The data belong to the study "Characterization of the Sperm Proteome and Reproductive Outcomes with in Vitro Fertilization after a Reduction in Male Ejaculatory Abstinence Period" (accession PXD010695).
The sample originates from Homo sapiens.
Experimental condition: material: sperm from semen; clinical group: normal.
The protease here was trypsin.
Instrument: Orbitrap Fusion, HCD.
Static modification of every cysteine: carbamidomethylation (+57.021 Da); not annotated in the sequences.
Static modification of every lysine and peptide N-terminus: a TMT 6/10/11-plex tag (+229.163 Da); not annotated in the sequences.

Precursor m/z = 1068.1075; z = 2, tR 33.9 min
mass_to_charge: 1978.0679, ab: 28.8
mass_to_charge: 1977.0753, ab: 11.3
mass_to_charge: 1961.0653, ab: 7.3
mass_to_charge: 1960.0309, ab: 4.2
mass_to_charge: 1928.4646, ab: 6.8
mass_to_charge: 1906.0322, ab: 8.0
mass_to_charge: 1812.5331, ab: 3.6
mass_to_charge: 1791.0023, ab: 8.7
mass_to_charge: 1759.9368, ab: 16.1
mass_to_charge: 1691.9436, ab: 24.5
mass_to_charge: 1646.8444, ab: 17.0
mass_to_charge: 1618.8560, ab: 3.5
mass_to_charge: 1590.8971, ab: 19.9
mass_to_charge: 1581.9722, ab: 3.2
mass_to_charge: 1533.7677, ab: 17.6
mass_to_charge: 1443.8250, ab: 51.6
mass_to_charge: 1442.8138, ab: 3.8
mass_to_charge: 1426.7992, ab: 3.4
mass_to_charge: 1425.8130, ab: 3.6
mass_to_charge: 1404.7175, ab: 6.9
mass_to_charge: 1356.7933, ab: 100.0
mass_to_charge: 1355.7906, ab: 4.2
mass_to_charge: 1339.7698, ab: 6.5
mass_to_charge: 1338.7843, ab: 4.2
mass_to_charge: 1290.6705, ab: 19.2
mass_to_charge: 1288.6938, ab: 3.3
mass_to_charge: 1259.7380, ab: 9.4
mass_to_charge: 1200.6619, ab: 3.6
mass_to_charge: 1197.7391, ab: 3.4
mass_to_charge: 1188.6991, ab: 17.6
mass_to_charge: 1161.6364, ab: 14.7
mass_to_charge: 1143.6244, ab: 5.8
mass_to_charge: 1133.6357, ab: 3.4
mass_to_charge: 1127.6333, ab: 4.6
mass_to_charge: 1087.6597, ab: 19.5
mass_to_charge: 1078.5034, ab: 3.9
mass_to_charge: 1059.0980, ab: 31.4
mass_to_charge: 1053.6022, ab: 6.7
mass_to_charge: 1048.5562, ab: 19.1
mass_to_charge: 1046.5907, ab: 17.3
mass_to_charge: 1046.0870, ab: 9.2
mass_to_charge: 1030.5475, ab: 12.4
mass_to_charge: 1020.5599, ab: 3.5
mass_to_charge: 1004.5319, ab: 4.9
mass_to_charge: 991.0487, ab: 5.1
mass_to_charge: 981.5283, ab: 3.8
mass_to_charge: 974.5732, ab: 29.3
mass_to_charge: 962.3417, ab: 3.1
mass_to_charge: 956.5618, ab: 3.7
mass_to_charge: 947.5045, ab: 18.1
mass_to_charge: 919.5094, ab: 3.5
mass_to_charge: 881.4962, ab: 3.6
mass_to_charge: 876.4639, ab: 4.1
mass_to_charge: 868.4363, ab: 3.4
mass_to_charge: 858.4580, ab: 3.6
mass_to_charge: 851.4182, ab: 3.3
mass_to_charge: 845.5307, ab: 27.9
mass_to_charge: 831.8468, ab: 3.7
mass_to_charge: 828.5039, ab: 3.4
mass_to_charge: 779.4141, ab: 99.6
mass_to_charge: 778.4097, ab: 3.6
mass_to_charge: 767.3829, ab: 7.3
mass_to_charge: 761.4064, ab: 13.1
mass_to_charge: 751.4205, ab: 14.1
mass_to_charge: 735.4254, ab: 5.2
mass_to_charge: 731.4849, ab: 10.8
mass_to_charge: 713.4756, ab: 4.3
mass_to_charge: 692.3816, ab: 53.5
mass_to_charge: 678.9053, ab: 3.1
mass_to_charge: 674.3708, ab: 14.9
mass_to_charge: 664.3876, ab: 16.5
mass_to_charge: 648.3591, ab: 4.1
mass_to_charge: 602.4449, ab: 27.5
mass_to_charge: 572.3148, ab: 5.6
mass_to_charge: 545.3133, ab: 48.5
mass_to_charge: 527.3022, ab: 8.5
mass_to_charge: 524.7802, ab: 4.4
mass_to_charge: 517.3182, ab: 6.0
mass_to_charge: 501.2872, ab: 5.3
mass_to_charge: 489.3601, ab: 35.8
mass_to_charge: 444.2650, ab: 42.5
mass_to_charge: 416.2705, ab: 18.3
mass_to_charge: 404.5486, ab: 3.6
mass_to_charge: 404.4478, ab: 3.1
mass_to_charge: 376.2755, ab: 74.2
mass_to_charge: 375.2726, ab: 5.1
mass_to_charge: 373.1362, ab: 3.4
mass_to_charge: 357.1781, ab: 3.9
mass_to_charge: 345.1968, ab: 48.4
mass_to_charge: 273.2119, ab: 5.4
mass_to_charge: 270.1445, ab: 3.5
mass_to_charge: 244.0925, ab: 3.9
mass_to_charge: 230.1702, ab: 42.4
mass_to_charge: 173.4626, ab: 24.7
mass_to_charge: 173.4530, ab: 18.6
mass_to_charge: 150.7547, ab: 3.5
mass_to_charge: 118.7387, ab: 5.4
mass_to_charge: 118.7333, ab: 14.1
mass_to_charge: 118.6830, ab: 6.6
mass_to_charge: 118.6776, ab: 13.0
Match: DVTFSPATIENELIK, probability 99%
Mods: only the fixed ones | Theoretical neutral mass: 2134.1927 Da | Share of listed intensity explained: 79% | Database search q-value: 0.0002 | Observed mass: 2134.200 Da | Order taken from the database: none
Peak assignments:
* 1356.7933 = y10
* 779.4141 = b5
* 376.2755 = y1
* 692.3816 = b4
* 1443.8250 = y11
* 545.3133 = b3
* 345.1968 = b1
* 444.2650 = b2
* 230.1702 = intact tag
* 489.3601 = y2
* 1059.0980 = p-H2O^2
* 974.5732 = y6
* 845.5307 = y5
* 602.4449 = y3
* 1691.9436 = y13
* 1590.8971 = y12
* 1087.6597 = y7
* 1290.6705 = b10
* 1048.5562 = b8
* 416.2705 = a2
* 947.5045 = b7
* 1188.6991 = y8
* 1533.7677 = b12
* 1646.8444 = b13
* 664.3876 = a4
* 1759.9368 = b14
* 674.3708 = b4-H2O
* 1161.6364 = b9
* 751.4205 = a5
* 761.4064 = b5-H2O
* 1030.5475 = b8-H2O
* 731.4849 = y4
* 1259.7380 = y9
* 1791.0023 = y14
* 527.3022 = b3-H2O
* 1404.7175 = b11
* 1339.7698 = y10-NH3
* 517.3182 = a3
* 1143.6244 = b9-H2O
* 713.4756 = y4-H2O
* 1338.7843 = y10-H2O
* 876.4639 = b6
* 244.0925 = int EN
* 357.1781 = int IEN
* 956.5618 = y6-H2O
* 858.4580 = b6-H2O
* 1425.8130 = y11-H2O
* 270.1445 = int PAT
* 1618.8560 = a13
* 919.5094 = a7
* 1020.5599 = a8
* 373.1362 = int ENE
* 1426.7992 = y11-NH3
* 1133.6357 = a9
* 828.5039 = y5-NH3
* 678.9053 = y10^2